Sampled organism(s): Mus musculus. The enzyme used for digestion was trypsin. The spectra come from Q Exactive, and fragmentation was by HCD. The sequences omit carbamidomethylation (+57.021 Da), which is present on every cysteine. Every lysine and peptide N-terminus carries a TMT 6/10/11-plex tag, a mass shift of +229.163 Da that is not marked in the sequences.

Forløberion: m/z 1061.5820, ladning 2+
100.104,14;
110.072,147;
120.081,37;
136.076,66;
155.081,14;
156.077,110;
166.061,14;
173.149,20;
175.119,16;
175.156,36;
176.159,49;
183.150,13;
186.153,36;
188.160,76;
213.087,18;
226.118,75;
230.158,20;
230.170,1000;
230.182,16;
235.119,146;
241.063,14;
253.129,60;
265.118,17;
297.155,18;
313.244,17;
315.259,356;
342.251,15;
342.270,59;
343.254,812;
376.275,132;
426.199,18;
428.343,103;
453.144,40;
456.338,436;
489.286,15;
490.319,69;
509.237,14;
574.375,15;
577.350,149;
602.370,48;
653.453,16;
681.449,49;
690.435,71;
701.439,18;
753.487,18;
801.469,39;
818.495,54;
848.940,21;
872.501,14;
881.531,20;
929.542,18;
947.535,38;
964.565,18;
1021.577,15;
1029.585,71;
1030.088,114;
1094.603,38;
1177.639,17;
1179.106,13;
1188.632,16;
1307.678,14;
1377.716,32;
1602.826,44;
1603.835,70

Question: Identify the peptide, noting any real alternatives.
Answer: LLPQAEM[Oxidation]FEQLSNK (confidence 99%)

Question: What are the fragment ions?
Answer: imm F (120.081), internal PQ (226.118), whole tag (230.170), internal PQA (297.155), a1 (315.259), b1 (343.254), y1 (376.275), internal PQAE (426.199), a2 (428.343), b2 (456.338), y2 (490.319), y3 (577.350), a4 (653.453), b4 (681.449), y4 (690.435), y5-NH3 (801.469), y5 (818.495), b6 (881.531), y6 (947.535), b7-CH4SO (964.565), parent-CH4SO++ (1029.585), parent-CH4SO++ isotope (1030.088), y7 (1094.603), y8-CH4SO (1177.639), y10-CH4SO (1377.716), y12-CH4SO (1602.826), y12-CH4SO isotope (1603.835)

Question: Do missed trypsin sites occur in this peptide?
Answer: Missed sites: 0.